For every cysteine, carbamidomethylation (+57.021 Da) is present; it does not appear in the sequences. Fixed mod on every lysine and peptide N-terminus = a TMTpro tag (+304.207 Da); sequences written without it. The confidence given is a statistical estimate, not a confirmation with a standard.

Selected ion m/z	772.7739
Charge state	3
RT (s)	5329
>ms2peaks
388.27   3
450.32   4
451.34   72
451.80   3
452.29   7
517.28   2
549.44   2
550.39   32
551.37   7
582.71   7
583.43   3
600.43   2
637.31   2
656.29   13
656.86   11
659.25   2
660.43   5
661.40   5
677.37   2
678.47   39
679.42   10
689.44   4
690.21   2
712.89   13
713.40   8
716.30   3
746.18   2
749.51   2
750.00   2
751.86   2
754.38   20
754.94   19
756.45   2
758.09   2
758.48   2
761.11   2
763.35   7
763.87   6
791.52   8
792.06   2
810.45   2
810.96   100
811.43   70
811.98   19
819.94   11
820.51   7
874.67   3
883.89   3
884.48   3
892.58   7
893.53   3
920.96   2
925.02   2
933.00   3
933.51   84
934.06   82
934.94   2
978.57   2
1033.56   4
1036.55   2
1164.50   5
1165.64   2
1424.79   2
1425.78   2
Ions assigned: 451.34 is y1 | 550.39 is y2 | 678.47 is y3 | 791.52 is y4 | 892.58 is y5 | 820.51 is y11²⁺ | 677.37 is b4 | 1033.56 is b7 | 517.28 is b7²⁺ | 1164.50 is b8 | 582.71 is b8²⁺ | 656.29 is b9²⁺ | 1424.79 is b10 | 712.89 is b10²⁺ | 763.35 is b11²⁺ | 819.94 is b12²⁺ | 883.89 is b13²⁺ | 933.51 is b14²⁺ | 660.43 is y3-H2O | 754.38 is b11-H2O²⁺ | 810.96 is b12-H2O²⁺ | 551.37 is y2 13C | 679.42 is y3 13C | 893.53 is y5 13C | 1165.64 is b8 13C | 1425.78 is b10 13C
Proposed sequence: SPTSQEVMFLTIQVK - high
Modifications: only the fixed ones; Calculated monoisotopic mass: 2315.3056 Da; Bonds covered: 9 of 14; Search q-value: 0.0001; Protein: Alpha-2-macroglobulin (A2M, Q7SIH1); Location: 94-108; Organism: Bos taurus

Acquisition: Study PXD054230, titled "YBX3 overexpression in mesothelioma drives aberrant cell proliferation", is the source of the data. Organism: Homo sapiens. Sample conditions: material: cultured cells; mixed conditions: mesothelioma patient-derived cell lines 7T, 8T, 13T and healthy primary control cells. Peptides were produced with trypsin as the protease. MS2 spectra: CID, acquired on Orbitrap Fusion Lumos. MS2 resolution: low (0.5 m/z tolerance).